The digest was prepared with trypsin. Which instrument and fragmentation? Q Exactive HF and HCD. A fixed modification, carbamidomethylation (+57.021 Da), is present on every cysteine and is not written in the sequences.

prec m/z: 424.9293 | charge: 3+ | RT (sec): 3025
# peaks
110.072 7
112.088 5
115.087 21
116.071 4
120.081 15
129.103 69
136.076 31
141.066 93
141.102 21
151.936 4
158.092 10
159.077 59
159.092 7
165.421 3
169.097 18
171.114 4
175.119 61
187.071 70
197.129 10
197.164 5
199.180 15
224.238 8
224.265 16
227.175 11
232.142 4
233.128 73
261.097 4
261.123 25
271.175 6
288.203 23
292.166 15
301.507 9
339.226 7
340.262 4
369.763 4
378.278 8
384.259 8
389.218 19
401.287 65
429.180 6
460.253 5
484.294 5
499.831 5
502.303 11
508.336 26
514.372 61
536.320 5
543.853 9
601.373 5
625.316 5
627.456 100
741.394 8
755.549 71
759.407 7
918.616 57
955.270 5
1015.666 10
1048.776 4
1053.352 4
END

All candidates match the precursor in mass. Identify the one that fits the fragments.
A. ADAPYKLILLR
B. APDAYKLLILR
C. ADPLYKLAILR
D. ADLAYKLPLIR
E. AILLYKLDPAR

A: ADAPYKLILLR. Matched ions (b and y): 14 for A, 11 for B, 6 for C, 6 for D and 2 for E.

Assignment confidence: 0.99
What each peak is: 627.456 y_5; 233.128 int(PY-CO); 755.549 y_6; 187.071 b_2; 401.287 y_3; 514.372 y_4; 175.119 y_1; 159.077 a_2; 918.616 y_7; 136.076 imm(Y); 508.336 y_8^2; 261.123 int(PY); 288.203 y_2; 141.102 int(AP-CO); 389.218 int(PYK); 169.097 int(AP); 292.166 int(YK); 199.180 int(LI-CO); 502.303 int(PYKL); 227.175 int(LI); 158.092 y_1-NH3; 1015.666 y_8; 543.853 y_9^2; 378.278 y_6^2; 384.259 y_3-NH3; 741.394 b_7-H2O; 759.407 b_7; 339.226 y_8^3; 271.175 y_2-NH3; 460.253 int(APYK); 601.373 y_10^2; 112.088 imm(R-NH3); 369.763 y_6-NH3^2; 340.262 int(LIL)